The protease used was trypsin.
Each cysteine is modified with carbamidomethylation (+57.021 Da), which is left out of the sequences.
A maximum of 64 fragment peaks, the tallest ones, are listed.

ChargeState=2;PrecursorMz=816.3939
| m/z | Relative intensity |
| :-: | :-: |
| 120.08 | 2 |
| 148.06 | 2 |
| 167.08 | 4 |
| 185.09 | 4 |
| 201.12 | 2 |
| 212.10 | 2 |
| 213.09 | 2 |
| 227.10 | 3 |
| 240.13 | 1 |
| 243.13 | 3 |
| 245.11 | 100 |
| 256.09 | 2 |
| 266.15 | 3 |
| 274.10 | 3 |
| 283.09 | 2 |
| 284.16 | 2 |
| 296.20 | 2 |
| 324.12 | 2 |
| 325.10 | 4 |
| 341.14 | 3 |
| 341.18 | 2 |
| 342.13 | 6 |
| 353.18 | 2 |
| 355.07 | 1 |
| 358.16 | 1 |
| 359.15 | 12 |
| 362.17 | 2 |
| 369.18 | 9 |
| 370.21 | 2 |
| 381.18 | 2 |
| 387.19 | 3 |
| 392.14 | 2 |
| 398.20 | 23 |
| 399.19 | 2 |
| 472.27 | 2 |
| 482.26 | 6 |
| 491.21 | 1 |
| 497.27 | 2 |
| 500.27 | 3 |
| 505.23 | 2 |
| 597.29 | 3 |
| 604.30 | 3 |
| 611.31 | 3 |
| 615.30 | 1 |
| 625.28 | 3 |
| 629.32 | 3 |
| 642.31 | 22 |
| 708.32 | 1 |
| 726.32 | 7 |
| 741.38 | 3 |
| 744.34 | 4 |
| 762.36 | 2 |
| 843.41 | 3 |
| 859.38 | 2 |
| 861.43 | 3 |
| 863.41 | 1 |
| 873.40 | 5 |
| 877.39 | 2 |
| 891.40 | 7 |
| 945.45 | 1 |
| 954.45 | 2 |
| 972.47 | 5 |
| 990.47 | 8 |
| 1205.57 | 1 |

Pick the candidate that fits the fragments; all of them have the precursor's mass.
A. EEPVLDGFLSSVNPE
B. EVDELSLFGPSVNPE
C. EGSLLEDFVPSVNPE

C, namely EGSLLEDFVPSVNPE. Count of matched b and y ions: 3 for A, 5 for B and 12 for C.

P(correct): 99%
Peak assignments: 148.06 = y1 +E, 245.11 = y2 +P, 359.15 = y3 +N, 642.31 = y6 +PSV, 741.38 = y7 +V, 274.10 = b3 +EGS, 387.19 = b4 +L, 500.27 = b5 +L, 629.32 = b6 +E, 744.34 = b7 +D, 891.40 = b8 +F, 990.47 = b9 +V, 227.10 = y2-H2O, 341.14 = y3-H2O, 342.13 = y3-NH3, 625.28 = y6-NH3, 256.09 = b3-H2O, 369.18 = b4-H2O, 482.26 = b5-H2O, 611.31 = b6-H2O, 726.32 = b7-H2O, 873.40 = b8-H2O, 972.47 = b9-H2O, 472.27 = a5, 863.41 = a8, 167.08 = int PS-H2O, 185.09 = int PS, 201.12 = int SL, 212.10 = int NP, 243.13 = int LE, 266.15 = int VPS-H2O, 284.16 = int VPS, 358.16 = int LED, 362.17 = int DFV, 392.14 = int EDF, 398.20 = int PSVN, 491.21 = int EDFV, 505.23 = int LEDF, 120.08 = immonium F